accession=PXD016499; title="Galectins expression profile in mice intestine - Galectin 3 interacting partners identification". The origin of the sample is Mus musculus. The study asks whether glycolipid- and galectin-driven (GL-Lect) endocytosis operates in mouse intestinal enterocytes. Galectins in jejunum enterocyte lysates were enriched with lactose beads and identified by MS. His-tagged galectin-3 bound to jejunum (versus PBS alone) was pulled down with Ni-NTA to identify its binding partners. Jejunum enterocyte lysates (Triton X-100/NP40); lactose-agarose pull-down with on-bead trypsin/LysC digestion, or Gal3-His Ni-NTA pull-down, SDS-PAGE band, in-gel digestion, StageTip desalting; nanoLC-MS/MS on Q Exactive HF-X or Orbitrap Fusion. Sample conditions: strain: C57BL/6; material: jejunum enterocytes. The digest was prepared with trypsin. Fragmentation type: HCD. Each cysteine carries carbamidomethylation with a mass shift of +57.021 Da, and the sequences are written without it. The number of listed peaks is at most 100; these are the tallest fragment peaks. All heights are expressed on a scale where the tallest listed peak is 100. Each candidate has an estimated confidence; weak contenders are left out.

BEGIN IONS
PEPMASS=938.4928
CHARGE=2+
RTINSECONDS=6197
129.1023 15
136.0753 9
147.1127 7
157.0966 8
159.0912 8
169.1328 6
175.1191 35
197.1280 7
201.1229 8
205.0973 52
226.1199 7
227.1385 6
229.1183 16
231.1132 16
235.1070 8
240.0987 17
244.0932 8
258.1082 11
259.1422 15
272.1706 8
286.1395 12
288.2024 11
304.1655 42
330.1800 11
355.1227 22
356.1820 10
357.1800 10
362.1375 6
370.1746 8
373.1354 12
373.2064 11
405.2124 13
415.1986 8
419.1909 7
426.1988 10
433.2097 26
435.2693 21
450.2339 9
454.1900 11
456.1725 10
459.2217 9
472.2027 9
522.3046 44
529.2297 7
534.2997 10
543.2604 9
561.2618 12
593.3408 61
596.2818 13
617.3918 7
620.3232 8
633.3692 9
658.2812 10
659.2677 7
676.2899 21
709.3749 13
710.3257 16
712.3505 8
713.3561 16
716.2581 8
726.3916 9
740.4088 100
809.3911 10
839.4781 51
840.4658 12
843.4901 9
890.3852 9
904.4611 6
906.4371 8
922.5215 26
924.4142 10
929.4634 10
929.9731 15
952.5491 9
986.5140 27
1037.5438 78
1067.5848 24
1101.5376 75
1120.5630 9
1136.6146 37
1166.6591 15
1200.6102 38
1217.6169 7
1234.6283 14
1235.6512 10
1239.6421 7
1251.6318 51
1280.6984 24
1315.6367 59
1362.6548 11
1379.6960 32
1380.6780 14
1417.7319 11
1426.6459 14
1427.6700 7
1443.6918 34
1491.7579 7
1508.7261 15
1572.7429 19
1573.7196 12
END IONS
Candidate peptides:
#1 [+26.0157]-FGVEHNVDIIFASFVR | 55%
Fragment matches: 175.1191: y1; 726.3916: y6; 839.4781: y7; 952.5491: y8; 1067.5848: y9; 534.2997: y9(2+); 1166.6591: y10; 1280.6984: y11; 1417.7319: y12; 709.3749: y12(2+); 231.1132: b2; 330.1800: b3; 459.2217: b4; 596.2818: b5; 710.3257: b6; 809.3911: b7; 924.4142: b8; 929.9731: parent-17(2+)